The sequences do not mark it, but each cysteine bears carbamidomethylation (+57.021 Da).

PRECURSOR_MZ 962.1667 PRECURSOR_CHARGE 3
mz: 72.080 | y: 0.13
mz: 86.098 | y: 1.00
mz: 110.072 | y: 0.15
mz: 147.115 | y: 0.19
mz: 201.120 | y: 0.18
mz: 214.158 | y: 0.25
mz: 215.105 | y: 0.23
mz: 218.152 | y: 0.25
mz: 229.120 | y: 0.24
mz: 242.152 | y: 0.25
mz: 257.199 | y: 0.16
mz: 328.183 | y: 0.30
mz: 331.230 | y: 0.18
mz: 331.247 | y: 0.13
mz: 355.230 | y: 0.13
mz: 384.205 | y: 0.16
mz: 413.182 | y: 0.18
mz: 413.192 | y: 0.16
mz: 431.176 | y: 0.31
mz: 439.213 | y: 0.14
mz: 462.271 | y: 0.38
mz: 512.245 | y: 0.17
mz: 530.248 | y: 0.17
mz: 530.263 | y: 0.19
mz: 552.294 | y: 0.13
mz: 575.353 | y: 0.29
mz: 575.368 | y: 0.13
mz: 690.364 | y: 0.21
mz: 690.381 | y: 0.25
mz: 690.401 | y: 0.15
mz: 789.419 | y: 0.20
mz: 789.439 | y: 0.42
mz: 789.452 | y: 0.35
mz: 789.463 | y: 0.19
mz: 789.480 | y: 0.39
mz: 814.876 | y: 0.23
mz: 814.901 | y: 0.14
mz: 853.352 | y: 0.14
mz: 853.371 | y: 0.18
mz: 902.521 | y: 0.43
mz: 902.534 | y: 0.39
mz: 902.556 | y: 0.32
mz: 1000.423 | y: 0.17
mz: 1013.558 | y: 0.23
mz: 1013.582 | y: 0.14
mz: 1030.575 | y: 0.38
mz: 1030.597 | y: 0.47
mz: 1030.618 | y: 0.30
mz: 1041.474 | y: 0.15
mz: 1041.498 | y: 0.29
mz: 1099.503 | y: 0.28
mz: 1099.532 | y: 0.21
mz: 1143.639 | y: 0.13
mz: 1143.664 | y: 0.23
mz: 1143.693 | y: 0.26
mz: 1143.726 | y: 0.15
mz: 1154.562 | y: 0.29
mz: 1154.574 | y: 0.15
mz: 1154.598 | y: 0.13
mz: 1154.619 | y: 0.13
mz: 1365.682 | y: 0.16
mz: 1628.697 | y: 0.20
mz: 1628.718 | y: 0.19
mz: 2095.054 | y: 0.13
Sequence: VDDTVVFHQLTEEDIIQIVDLMLAK
Confidence: 0.50
Runners-up: VDDTVVFHQLTEEDIIQIVDLMIAK - 0.50
Fragment ions (top candidate): 72.080 is imm(V), 86.098 is imm(L/I), 110.072 is imm(H), 147.115 is y1, 201.120 is y2-17, 215.105 is b2, 218.152 is y2, 229.120 is int DI, 328.183 is int IVD, 331.230 is y3, 384.205 is int VFH, 413.192 is int FHQ, 431.176 is b4, 462.271 is y4, 512.245 is b5-18, 530.248 is b5, 575.353 is y5, 690.381 is y6, 789.452 is y7, 814.876 is b14^2, 902.534 is y8, 1013.582 is y9-17, 1030.597 is y9, 1041.498 is b9, 1143.693 is y10, 1154.574 is b10, 1628.718 is b14

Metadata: Species of origin: Streptomyces globisporus. Mycelium sonicated in ammonium bicarbonate, TCA/acetone precipitation, DTT reduction, iodoacetamide alkylation, trypsin/LysC digestion; microflow C18 LC (90 min gradient) on a TripleTOF 5600, positive ESI, data-dependent acquisition. The sample: material: mycelium; setting: rhizosphere isolate of wild medicinal plants; medium: ISP-4 broth; time: 3 days growth; extract: intracellular proteins, tryptic digest. Digestion protease: trypsin. MS instrument: TripleTOF 5600.